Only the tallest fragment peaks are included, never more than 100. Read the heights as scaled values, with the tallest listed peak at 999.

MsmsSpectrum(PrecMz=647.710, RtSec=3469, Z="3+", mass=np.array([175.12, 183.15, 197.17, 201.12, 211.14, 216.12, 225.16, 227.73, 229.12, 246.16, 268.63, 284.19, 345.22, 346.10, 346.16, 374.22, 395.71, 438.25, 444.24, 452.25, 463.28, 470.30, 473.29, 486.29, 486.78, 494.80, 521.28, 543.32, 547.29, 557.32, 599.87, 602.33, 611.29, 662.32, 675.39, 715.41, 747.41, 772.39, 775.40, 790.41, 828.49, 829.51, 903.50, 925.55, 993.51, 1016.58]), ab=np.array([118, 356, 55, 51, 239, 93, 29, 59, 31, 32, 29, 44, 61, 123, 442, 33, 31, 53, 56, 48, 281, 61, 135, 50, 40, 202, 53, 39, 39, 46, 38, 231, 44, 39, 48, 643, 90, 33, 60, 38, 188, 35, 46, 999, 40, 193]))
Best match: KISSMKDLLPILEQVAR
Probability correct: 0.99
Calculated monoisotopic mass: 1940.1129 Da | Intensity explained: 70% | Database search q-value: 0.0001 | Protein's organism: Myxococcus xanthus
Assigned peaks: {"175.12": "y1", "183.15": "internal LP-CO", "201.12": "internal IS", "211.14": "internal LP", "225.16": "b2-NH3", "229.12": "internal DL", "246.16": "y2", "345.22": "y3", "395.71": "b7^2+", "452.25": "b8^2+", "463.28": "y8^2+", "470.30": "internal KDLL", "473.29": "y4", "547.29": "b5", "557.32": "b10^2+", "602.33": "y5", "675.39": "b6", "715.41": "y6", "772.39": "b7-H2O", "790.41": "b7", "828.49": "y7", "903.50": "b8", "925.55": "y8", "1016.58": "b9"}

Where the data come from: Sample organism: Myxococcus xanthus DK 1622. Sample details: strain: DK1622 derivative. Digestion protease: trypsin. Instrument for these spectra: Q Exactive.